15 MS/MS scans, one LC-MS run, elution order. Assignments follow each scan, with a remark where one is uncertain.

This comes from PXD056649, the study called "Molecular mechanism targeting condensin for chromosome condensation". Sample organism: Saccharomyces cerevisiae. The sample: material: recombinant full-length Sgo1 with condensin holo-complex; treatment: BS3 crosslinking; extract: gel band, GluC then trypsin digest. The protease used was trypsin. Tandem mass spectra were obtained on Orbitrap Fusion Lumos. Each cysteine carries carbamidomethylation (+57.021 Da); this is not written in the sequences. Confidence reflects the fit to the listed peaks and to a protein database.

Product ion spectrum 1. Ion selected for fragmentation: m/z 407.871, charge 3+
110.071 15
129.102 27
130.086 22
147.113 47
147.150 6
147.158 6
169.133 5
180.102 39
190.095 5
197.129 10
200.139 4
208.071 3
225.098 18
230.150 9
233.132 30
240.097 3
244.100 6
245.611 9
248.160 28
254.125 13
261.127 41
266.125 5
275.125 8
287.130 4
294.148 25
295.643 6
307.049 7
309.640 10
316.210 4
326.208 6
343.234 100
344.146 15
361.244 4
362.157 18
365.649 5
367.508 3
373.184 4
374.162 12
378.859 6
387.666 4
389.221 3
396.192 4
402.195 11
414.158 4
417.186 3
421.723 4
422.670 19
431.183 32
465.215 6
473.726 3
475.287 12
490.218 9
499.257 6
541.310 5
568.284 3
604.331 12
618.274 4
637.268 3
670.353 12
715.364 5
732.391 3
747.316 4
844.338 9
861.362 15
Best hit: SHHQQENITK (0.99)
Fragment assignments:
- y1, 147.113
- y2, 248.160
- y3, 361.244
- y4, 475.287
- y5, 604.331
- y6, 732.391
- y8^2+, 499.257
- y9^3+, 378.859
- b2, 225.098
- b3, 362.157
- b4, 490.218
- b4^2+, 245.611
- b5, 618.274
- b5^2+, 309.640
- b6, 747.316
- b6^2+, 374.162
- b7, 861.362
- b7^2+, 431.183
- y1-H2O, 129.102
- y1-NH3, 130.086
- y2-H2O, 230.150
- y3-H2O, 343.234
- y6-NH3, 715.364
- y7-H2O^2+, 421.723
- b3-H2O, 344.146
- b6-NH3^2+, 365.649
- b7-NH3, 844.338
- b7-NH3^2+, 422.670
- precursor-NH3^3+, 402.195
- internal HQ, 266.125
- internal HH, 275.125
- imm H, 110.071

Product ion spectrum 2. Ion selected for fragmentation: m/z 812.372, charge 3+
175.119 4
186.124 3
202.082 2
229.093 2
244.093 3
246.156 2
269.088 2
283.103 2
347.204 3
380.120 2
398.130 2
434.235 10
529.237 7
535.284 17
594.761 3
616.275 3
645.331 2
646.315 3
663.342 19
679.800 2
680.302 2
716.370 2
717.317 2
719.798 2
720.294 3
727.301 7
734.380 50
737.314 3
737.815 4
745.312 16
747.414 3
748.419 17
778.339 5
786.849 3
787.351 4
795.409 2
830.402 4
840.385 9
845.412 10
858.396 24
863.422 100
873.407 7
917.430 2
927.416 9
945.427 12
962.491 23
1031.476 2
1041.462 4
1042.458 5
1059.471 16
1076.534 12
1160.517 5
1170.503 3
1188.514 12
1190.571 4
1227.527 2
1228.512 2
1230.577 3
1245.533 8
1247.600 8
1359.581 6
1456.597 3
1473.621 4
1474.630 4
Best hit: EENRSELSNEGNNVEAQTSTAR (0.99)
Fragment assignments:
- y1, 175.119
- y2, 246.156
- y3, 347.204
- y4, 434.235
- y5, 535.284
- y6, 663.342
- y7, 734.380
- y8, 863.422
- y9, 962.491
- y10, 1076.534
- y11, 1190.571
- y12, 1247.600
- b4, 529.237
- b5, 616.275
- b6, 745.312
- b7, 858.396
- b8, 945.427
- b9, 1059.471
- b10, 1188.514
- b10^2+, 594.761
- b11, 1245.533
- b12, 1359.581
- b13, 1473.621
- b13^2+, 737.314
- b14^2+, 786.849
- y6-H2O, 645.331
- y6-NH3, 646.315
- y7-H2O, 716.370
- y8-H2O, 845.412
- y12-NH3, 1230.577
- b6-H2O, 727.301
- b7-H2O, 840.385
- b8-H2O, 927.416
- b9-H2O, 1041.462
- b10-H2O, 1170.503
- b11-H2O, 1227.527
- b11-NH3, 1228.512
- b13-NH3, 1456.597
- b14-NH3^2+, 778.339
- a6, 717.317
- a7, 830.402
- a8, 917.430
- a9, 1031.476
- a10, 1160.517
- internal SN, 202.082
- internal NN, 229.093
- internal EN, 244.093
- b13^2+ M+1, 737.815
- b14^2+ M+1, 787.351
- b9-H2O M+1, 1042.458
- b13 M+1, 1474.630

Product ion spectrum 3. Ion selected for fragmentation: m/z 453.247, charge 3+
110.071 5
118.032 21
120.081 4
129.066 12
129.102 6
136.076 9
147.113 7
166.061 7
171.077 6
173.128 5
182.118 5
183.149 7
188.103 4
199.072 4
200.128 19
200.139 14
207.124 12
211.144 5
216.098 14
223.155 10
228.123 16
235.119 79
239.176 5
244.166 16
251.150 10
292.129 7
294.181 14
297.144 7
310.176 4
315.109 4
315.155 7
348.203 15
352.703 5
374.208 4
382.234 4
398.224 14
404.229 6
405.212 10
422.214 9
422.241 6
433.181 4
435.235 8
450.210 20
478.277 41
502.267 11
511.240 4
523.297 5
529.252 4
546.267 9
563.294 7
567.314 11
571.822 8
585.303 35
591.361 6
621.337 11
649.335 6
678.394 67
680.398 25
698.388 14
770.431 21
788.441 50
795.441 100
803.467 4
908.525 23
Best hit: TNPHIPLYQFK (0.99)
Fragment assignments:
- y1, 147.113
- y2, 294.181
- y3, 422.241
- y4, 585.303
- y5, 698.388
- y6, 795.441
- y6^2+, 398.224
- y7, 908.525
- y8^2+, 523.297
- y9^2+, 571.822
- b2, 216.098
- b4, 450.210
- b5, 563.294
- y1-H2O, 129.102
- y3-H2O, 404.229
- y3-NH3, 405.212
- b2-NH3, 199.072
- b4-NH3, 433.181
- b5-NH3, 546.267
- a2, 188.103
- a4, 422.214
- internal PHI, 348.203
- internal PLY, 374.208
- internal PLYQ, 502.267
- internal PLYQF, 649.335
- imm H, 110.071
- imm F, 120.081
- imm Y, 136.076

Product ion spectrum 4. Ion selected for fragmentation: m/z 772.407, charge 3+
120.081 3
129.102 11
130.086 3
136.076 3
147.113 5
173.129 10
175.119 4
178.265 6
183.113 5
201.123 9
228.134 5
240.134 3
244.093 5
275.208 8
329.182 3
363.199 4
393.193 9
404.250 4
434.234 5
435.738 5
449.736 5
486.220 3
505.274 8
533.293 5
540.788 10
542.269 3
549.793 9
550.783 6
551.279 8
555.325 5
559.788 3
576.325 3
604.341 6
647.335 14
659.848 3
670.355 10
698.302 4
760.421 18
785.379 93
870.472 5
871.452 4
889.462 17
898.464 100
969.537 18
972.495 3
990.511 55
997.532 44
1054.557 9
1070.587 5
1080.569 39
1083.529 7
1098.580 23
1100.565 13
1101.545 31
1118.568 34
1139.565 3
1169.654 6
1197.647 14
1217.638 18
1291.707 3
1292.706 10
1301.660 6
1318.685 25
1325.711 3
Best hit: IRGVEDDLVTVQTELNEEKK (0.99)
Fragment assignments:
- y1, 147.113
- y2, 275.208
- y3, 404.250
- y4, 533.293
- y5, 647.335
- y6, 760.421
- y7, 889.462
- y8, 990.511
- y9, 1118.568
- y9^2+, 559.788
- y10, 1217.638
- y11, 1318.685
- y11^2+, 659.848
- b5, 555.325
- b6, 670.355
- b7, 785.379
- b7^2+, 393.193
- b8, 898.464
- b8^2+, 449.736
- b9, 997.532
- b10, 1098.580
- b10^2+, 549.793
- b11, 1197.647
- b12, 1325.711
- y1-H2O, 129.102
- y1-NH3, 130.086
- y7-H2O, 871.452
- y8-H2O, 972.495
- y9-H2O, 1100.565
- y9-H2O^2+, 550.783
- y9-NH3^2+, 551.279
- y11-NH3, 1301.660
- b10-H2O, 1080.569
- b10-H2O^2+, 540.788
- a8, 870.472
- a9, 969.537
- a10, 1070.587
- a11, 1169.654
- internal VT-CO, 173.129
- internal VT-H2O, 183.113
- internal VT, 201.123
- internal VQ, 228.134
- internal NE, 244.093
- internal TVQ, 329.182
- internal ELNE, 486.220

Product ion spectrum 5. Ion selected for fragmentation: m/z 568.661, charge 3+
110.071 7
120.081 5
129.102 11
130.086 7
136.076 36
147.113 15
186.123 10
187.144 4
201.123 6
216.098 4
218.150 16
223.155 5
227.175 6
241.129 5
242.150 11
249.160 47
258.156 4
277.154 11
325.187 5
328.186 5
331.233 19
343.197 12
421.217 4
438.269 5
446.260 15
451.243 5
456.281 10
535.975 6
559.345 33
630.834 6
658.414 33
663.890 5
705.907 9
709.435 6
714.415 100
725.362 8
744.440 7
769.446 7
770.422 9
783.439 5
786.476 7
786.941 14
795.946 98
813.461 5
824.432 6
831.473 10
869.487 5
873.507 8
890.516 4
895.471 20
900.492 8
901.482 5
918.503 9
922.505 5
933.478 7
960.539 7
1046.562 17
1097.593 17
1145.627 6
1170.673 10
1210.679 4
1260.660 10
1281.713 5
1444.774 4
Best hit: IYTRPISSQVLDLAK (0.99)
Fragment assignments:
- y1, 147.113
- y2, 218.150
- y3, 331.233
- y4, 446.260
- y5, 559.345
- y6, 658.414
- y7, 786.476
- y8, 873.507
- y9, 960.539
- y11, 1170.673
- y12^2+, 663.890
- y13^2+, 714.415
- y14^2+, 795.946
- b2, 277.154
- b6, 744.440
- b7, 831.473
- b8, 918.503
- b9, 1046.562
- b10, 1145.627
- y1-H2O, 129.102
- y1-NH3, 130.086
- y2-NH3, 201.123
- y7-NH3, 769.446
- y13-NH3^2+, 705.907
- y14-H2O^2+, 786.941
- b7-H2O, 813.461
- b8-H2O, 900.492
- b8-NH3, 901.482
- b8-NH3^2+, 451.243
- a2, 249.160
- internal SQ, 216.098
- internal TR, 258.156
- internal VLD, 328.186
- internal YTR, 421.217
- imm Y, 136.076

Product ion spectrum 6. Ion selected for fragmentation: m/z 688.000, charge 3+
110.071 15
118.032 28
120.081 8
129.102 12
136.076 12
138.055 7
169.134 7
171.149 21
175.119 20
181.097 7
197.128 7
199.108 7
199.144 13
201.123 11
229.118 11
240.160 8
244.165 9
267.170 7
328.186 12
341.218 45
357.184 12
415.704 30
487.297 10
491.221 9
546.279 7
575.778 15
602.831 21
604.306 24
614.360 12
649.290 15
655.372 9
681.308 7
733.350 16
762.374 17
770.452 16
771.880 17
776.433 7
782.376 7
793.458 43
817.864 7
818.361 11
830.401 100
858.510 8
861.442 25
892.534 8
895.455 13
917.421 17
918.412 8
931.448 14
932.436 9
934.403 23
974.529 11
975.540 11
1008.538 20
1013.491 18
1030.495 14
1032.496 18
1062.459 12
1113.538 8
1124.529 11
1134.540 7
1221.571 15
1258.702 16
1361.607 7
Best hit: AM[Oxidation]GLYHDLLTTPELNSDR (0.90)
Fragment assignments:
- y1, 175.119
- y4, 491.221
- y5, 604.306
- y6, 733.350
- y7, 830.401
- y7^2+, 415.704
- y8, 931.448
- y9, 1032.496
- b8, 917.421
- b9, 1030.495
- b10-H2O, 1113.538
- imm H, 110.071
- imm Y, 136.076

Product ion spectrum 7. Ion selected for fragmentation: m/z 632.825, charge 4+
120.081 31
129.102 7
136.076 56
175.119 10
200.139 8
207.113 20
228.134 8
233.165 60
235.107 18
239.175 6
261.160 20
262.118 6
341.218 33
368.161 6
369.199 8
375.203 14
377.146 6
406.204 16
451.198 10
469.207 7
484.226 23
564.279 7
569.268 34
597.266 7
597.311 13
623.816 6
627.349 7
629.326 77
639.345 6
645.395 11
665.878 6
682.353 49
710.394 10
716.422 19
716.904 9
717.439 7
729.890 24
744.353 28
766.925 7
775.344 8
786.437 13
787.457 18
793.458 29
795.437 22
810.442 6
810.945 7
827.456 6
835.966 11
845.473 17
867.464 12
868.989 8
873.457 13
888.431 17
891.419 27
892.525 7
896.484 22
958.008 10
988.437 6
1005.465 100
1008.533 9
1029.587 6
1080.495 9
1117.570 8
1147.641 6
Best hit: YAFSQPTNSTTTSLHVPNLQPPK (0.99)
Fragment assignments:
- y3, 341.218
- y7, 793.458
- y8, 892.525
- y9, 1029.587
- y12^2+, 665.878
- y14^2+, 766.925
- y15^2+, 810.442
- y16^2+, 867.464
- b2, 235.107
- b4, 469.207
- b5, 597.266
- y1-H2O, 129.102
- y18-NH3^2+, 958.008
- b4-H2O, 451.198
- a2, 207.113
- a5, 569.268
- imm F, 120.081
- imm Y, 136.076
- y15^2+ M+1, 810.945

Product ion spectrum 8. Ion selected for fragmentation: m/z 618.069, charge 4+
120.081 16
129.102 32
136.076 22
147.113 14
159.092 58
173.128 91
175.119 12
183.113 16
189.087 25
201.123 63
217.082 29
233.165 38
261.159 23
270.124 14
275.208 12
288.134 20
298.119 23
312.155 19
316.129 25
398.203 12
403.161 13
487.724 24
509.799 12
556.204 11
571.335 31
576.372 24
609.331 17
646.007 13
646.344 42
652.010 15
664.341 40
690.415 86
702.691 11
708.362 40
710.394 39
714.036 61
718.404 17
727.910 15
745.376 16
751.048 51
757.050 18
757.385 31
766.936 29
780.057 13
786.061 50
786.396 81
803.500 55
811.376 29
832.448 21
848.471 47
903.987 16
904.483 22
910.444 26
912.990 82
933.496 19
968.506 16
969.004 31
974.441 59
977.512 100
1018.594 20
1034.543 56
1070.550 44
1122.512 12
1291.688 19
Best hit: LSEWEEYLKGSESQLNSTLKK (0.99)
Fragment assignments:
- y1, 147.113
- y2, 275.208
- y5, 576.372
- y6, 690.415
- y7, 803.500
- y9, 1018.594
- y9^2+, 509.799
- y12, 1291.688
- y12^2+, 646.344
- y13^2+, 710.394
- y14^2+, 766.936
- y15^2+, 848.471
- y16^2+, 912.990
- y17^2+, 977.512
- y17^3+, 652.010
- y18^2+, 1070.550
- y18^3+, 714.036
- y19^3+, 757.050
- y20^3+, 786.061
- b2, 201.123
- y1-H2O, 129.102
- y16-H2O^2+, 903.987
- y16-NH3^2+, 904.483
- y17-H2O^2+, 968.506
- y17-NH3^2+, 969.004
- b2-H2O, 183.113
- b3-H2O, 312.155
- a2, 173.128
- internal ST, 189.087
- internal SE, 217.082
- internal EW-CO, 288.134
- internal EW-H2O, 298.119
- internal EW, 316.129
- internal SEW, 403.161
- imm Y, 136.076
- imm W, 159.092
- y19^3+ M+1, 757.385
- y20^3+ M+1, 786.396

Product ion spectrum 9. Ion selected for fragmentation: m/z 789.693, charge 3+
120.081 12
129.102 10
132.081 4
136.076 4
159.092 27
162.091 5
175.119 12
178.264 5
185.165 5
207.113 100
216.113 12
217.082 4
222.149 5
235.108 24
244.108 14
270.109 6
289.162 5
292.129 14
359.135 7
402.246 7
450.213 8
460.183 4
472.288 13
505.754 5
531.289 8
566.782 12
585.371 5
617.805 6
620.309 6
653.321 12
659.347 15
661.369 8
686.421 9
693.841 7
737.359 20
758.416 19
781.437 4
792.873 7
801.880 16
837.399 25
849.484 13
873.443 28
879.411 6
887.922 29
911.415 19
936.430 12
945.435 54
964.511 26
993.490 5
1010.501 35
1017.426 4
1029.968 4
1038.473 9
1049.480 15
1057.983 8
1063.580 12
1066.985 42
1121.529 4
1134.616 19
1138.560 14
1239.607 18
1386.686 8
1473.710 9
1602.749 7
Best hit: SFGWDTAESFTQHDVQELNR (0.99)
Fragment assignments:
- y1, 175.119
- y2, 289.162
- y3, 402.246
- y4, 531.289
- y5, 659.347
- y6, 758.416
- y7, 873.443
- y8, 1010.501
- y8^2+, 505.754
- y9, 1138.560
- y10, 1239.607
- y10^2+, 620.309
- y11, 1386.686
- y11^2+, 693.841
- y12, 1473.710
- y12^2+, 737.359
- y13, 1602.749
- y13^2+, 801.880
- y14^2+, 837.399
- y15^2+, 887.922
- y16^2+, 945.435
- y17^2+, 1038.473
- y18^2+, 1066.985
- b2, 235.108
- b3, 292.129
- y9-NH3, 1121.529
- y13-H2O^2+, 792.873
- y15-NH3^2+, 879.411
- y16-H2O^2+, 936.430
- y17-NH3^2+, 1029.968
- y18-H2O^2+, 1057.983
- a2, 207.113
- internal GW-CO, 216.113
- internal DT, 217.082
- internal GW, 244.108
- internal GWD, 359.135
- internal GWDT, 460.183
- imm F, 120.081
- imm W, 159.092

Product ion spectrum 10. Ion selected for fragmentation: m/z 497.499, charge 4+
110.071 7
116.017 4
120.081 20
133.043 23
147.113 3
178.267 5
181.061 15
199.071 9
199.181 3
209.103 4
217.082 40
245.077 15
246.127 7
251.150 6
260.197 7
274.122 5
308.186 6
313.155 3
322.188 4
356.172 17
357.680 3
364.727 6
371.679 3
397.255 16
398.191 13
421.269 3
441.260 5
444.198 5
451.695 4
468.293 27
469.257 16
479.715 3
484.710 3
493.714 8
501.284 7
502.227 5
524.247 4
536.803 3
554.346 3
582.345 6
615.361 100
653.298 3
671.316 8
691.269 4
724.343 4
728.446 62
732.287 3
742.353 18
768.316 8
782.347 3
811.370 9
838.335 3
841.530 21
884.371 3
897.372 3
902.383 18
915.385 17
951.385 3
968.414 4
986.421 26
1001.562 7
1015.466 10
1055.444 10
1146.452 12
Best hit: DEGLHTDFACLLFAHLK (0.99)
Fragment assignments:
- y1, 147.113
- y2, 260.197
- y3, 397.255
- y4, 468.293
- y5, 615.361
- y5^2+, 308.186
- y6, 728.446
- y6^2+, 364.727
- y7, 841.530
- y7^2+, 421.269
- y8, 1001.562
- y8^2+, 501.284
- y9^2+, 536.803
- b2, 245.077
- b7, 768.316
- b8, 915.385
- b9, 986.421
- b9^2+, 493.714
- b10, 1146.452
- b8-H2O, 897.372
- b9-H2O, 968.414
- b9-H2O^2+, 484.710
- a2, 217.082
- internal AH, 209.103
- internal CL-CO, 246.127
- internal LH, 251.150
- internal CL, 274.122
- internal AHL, 322.188
- internal FAH, 356.172
- internal LFAH, 469.257
- imm H, 110.071
- imm F, 120.081
- imm C(cam), 133.043

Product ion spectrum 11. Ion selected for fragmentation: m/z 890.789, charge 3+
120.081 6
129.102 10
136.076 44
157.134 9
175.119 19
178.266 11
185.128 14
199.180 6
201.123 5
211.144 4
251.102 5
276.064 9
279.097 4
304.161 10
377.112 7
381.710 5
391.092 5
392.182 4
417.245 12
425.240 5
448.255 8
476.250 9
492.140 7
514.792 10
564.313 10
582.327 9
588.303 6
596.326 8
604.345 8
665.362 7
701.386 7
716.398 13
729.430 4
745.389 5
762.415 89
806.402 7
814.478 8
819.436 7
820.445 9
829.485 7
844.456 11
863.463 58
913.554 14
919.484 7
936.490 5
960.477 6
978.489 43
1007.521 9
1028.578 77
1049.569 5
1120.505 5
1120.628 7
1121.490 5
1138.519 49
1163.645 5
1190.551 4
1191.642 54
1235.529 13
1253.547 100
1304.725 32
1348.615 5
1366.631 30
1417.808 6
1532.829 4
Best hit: LAAGYKPLVDYLIDCDTPTFLER (0.99)
Fragment assignments:
- y1, 175.119
- y2, 304.161
- y3, 417.245
- y4, 564.313
- y5, 665.362
- y6, 762.415
- y6^2+, 381.710
- y7, 863.463
- y8, 978.489
- y9, 1138.519
- y10, 1253.547
- y11, 1366.631
- b2, 185.128
- b5, 476.250
- b6, 604.345
- b8, 814.478
- b9, 913.554
- b10, 1028.578
- b10^2+, 514.792
- b11, 1191.642
- b11^2+, 596.326
- b12, 1304.725
- b13, 1417.808
- b14, 1532.829
- y6-NH3, 745.389
- y8-H2O, 960.477
- y9-H2O, 1120.505
- y9-NH3, 1121.490
- y10-H2O, 1235.529
- y11-H2O, 1348.615
- a2, 157.134
- a5, 448.255
- a11, 1163.645
- internal PL, 211.144
- internal DY-CO, 251.102
- internal DC, 276.064
- internal DY, 279.097
- internal CDT, 377.112
- internal DCD, 391.092
- internal DYL, 392.182
- internal PLVD, 425.240
- internal DCDT, 492.140
- internal PLVDY, 588.303
- internal PLVDYL, 701.386
- imm F, 120.081
- imm Y, 136.076

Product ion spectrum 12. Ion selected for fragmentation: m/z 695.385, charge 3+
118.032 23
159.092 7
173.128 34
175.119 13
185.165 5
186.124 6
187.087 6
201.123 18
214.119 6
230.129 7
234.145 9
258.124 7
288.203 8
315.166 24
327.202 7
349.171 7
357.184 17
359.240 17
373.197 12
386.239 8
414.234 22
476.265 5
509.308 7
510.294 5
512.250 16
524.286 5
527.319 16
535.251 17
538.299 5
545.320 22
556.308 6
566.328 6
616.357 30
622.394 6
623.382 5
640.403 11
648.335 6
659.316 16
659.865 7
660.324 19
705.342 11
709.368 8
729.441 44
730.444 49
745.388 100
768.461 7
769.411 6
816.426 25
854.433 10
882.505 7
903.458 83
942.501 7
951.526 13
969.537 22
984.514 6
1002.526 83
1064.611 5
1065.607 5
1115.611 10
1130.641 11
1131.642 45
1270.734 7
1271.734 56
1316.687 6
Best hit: SLNVLLQNSIVSAPLWDSK (0.99)
Fragment assignments:
- y2, 234.145
- y3, 349.171
- y4, 535.251
- y5, 648.335
- y6, 745.388
- y6^2+, 373.197
- y7, 816.426
- y8, 903.458
- y9, 1002.526
- y10, 1115.611
- y12, 1316.687
- b2, 201.123
- b3, 315.166
- b4, 414.234
- b5, 527.319
- b6, 640.403
- b7, 768.461
- b8, 882.505
- b9, 969.537
- y9-H2O, 984.514
- b5-H2O, 509.308
- b5-NH3, 510.294
- b6-H2O, 622.394
- b6-NH3, 623.382
- b9-H2O, 951.526
- b10-H2O, 1064.611
- a2, 173.128
- a4, 386.239
- internal NV-CO, 186.124
- internal NV, 214.119
- internal LNV, 327.202
- internal PLWD, 512.250
- imm W, 159.092
- b10-H2O M+1, 1065.607

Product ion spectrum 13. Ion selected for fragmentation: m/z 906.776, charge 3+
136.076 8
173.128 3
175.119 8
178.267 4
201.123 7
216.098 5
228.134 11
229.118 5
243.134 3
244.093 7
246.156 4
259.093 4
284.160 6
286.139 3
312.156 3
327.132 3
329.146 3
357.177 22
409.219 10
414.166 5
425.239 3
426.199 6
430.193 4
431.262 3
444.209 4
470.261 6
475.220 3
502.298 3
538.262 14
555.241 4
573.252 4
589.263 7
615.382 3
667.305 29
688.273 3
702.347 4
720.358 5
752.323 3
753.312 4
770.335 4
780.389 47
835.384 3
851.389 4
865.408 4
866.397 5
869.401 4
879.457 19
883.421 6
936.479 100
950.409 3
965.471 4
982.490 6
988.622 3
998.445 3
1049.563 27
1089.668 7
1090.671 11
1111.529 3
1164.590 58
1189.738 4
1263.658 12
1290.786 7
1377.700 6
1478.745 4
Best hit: INELSYYVEETNVDIGVLEEYAR (0.99)
Fragment assignments:
- y1, 175.119
- y2, 246.156
- y3, 409.219
- y4, 538.262
- y5, 667.305
- y6, 780.389
- y7, 879.457
- y8, 936.479
- y9, 1049.563
- y10, 1164.590
- y11, 1263.658
- y12, 1377.700
- y13, 1478.745
- b2, 228.134
- b3, 357.177
- b4, 470.261
- b6, 720.358
- b7, 883.421
- b8, 982.490
- b9, 1111.529
- b6-H2O, 702.347
- b7-H2O, 865.408
- b7-NH3, 866.397
- internal LS-CO, 173.128
- internal LS, 201.123
- internal TN, 216.098
- internal VE, 229.118
- internal EL, 243.134
- internal NE, 244.093
- internal EE, 259.093
- internal DIG, 286.139
- internal YY, 327.132
- internal NVD, 329.146
- internal SYY, 414.166
- internal TNVD, 430.193
- internal NELS, 444.209
- internal YYVE, 555.241
- imm Y, 136.076

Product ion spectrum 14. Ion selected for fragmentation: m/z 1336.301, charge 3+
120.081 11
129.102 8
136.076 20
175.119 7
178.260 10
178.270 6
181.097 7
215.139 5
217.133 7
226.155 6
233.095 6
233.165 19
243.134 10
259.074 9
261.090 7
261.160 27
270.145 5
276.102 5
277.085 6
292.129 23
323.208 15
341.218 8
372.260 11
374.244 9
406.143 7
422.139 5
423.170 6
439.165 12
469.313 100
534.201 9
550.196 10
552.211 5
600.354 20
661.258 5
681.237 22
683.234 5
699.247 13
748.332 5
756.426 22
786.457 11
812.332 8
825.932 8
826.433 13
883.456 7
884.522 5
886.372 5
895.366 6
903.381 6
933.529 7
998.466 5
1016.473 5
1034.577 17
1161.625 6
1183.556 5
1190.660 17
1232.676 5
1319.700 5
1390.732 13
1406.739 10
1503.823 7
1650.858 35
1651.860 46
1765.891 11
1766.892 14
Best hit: EMYQM[Oxidation]ITMGGNAELELVDSLDPFSEGVTFSVMPPKK (0.50); else EM[Oxidation]YQMITMGGNAELELVDSLDPFSEGVTFSVMPPKK (0.40)
Fragment assignments under the best match:
- y3, 372.260
- y4, 469.313
- y5, 600.354
- y7, 786.457
- y8, 933.529
- y9, 1034.577
- y11, 1190.660
- y12, 1319.700
- y13, 1406.739
- y15, 1650.858
- y15^2+, 825.932
- y16, 1765.891
- y16^2+, 883.456
- b2, 261.090
- b4, 552.211
- b5, 699.247
- b6, 812.332
- y1-H2O, 129.102
- b3-H2O, 406.143
- b4-H2O, 534.201
- b5-H2O, 681.237
- b6-CH4SO, 748.332
- b7-H2O, 895.366
- a2, 233.095
- internal IT, 215.139
- internal PK, 226.155
- internal EL, 243.134
- internal QM[Oxidation], 276.102
- internal YQ, 292.129
- internal PPK, 323.208
- internal MYQ, 423.170
- internal YQM[Oxidation], 439.165
- imm F, 120.081
- imm Y, 136.076
- y15^2+ M+1, 826.433
- y15 M+1, 1651.860
- y16 M+1, 1766.892

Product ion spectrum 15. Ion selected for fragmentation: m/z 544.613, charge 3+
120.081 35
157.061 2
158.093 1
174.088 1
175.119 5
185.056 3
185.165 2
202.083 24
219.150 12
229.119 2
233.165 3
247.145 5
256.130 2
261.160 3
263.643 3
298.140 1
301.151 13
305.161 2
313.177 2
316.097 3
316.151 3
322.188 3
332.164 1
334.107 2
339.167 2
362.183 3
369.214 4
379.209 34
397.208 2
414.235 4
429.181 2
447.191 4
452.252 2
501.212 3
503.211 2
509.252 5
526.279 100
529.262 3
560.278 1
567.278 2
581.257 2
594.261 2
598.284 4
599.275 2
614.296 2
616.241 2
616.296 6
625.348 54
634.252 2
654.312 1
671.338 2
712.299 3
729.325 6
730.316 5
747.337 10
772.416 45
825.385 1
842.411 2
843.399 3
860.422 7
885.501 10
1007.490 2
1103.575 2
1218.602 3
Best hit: SNVIDSMLFVFGFR (0.99)
Fragment assignments:
- y1, 175.119
- y2, 322.188
- y3, 379.209
- y4, 526.279
- y4^2+, 263.643
- y5, 625.348
- y5^2+, 313.177
- y6, 772.416
- y7, 885.501
- y9, 1103.575
- y10, 1218.602
- b2, 202.083
- b3, 301.151
- b4, 414.235
- b5, 529.262
- b6, 616.296
- b7, 747.337
- b8, 860.422
- b9, 1007.490
- y1-NH3, 158.093
- y2-NH3, 305.161
- y3-NH3, 362.183
- y4-NH3, 509.252
- b2-NH3, 185.056
- b4-NH3, 397.208
- b6-H2O, 598.284
- b6-NH3, 599.275
- b7-H2O, 729.325
- b7-NH3, 730.316
- b8-H2O, 842.411
- b8-NH3, 843.399
- a2, 174.088
- internal FV-CO, 219.150
- internal ID, 229.119
- internal LF-CO, 233.165
- internal FV, 247.145
- internal LF, 261.160
- internal IDS-H2O, 298.140
- internal DSM-H2O, 316.097
- internal IDS, 316.151
- internal SML, 332.164
- internal DSM, 334.107
- internal IDSM, 447.191
- imm F, 120.081